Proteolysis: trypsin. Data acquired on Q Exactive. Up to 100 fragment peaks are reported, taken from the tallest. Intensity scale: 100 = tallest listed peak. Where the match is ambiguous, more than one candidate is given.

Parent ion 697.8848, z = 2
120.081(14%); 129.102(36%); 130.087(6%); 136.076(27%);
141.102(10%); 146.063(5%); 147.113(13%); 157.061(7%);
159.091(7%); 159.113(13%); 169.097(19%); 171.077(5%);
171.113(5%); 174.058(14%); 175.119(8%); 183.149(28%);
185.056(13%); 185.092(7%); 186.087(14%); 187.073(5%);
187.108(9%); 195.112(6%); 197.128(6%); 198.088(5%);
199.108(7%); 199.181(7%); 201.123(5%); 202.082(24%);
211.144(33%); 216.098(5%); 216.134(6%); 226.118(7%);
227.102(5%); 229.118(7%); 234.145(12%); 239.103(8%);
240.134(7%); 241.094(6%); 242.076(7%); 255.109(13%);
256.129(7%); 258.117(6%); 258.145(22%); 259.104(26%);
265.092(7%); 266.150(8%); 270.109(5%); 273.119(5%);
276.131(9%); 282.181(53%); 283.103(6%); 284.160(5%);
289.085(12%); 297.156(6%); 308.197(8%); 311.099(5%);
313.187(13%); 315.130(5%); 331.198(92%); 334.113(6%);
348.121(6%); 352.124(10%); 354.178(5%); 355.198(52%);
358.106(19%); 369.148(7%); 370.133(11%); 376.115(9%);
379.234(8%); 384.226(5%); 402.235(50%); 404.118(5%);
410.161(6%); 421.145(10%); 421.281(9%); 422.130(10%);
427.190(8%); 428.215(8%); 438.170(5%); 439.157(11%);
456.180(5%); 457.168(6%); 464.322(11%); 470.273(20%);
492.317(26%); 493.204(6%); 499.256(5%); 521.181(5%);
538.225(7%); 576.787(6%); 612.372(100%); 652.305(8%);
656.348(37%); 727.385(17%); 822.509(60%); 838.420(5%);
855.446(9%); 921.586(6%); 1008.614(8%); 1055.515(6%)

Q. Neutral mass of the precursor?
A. By the relation M = (m/z − 1.00728) × 2, M is 1393.755 Da.

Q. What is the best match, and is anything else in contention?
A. SNGQSVPIPIAPSK - 99%

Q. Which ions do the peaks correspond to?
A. 129.102 is y1-H2O, 130.087 is y1-NH3, 147.113 is y1, 185.056 is b2-NH3, 202.082 is b2, 216.134 is y2-H2O, 234.145 is y2, 241.094 is b3-H2O, 242.076 is b3-NH3, 255.109 is int GQS-H2O, 256.129 is int APS, 259.104 is b3, 266.150 is int SVP-H2O, 273.119 is int GQS, 282.181 is int PIA, 284.160 is int SVP, 308.197 is int PIP, 313.187 is y3-H2O, 331.198 is y3, 369.148 is b4-H2O, 370.133 is b4-NH3, 379.234 is int PIAP, 384.226 is y4-H2O, 402.235 is y4, 421.281 is int PIPI, 456.180 is b5-H2O, 457.168 is b5-NH3, 492.317 is int PIPIA, 612.372 is y6, 652.305 is b7-H2O, 822.509 is y8, 1008.614 is y10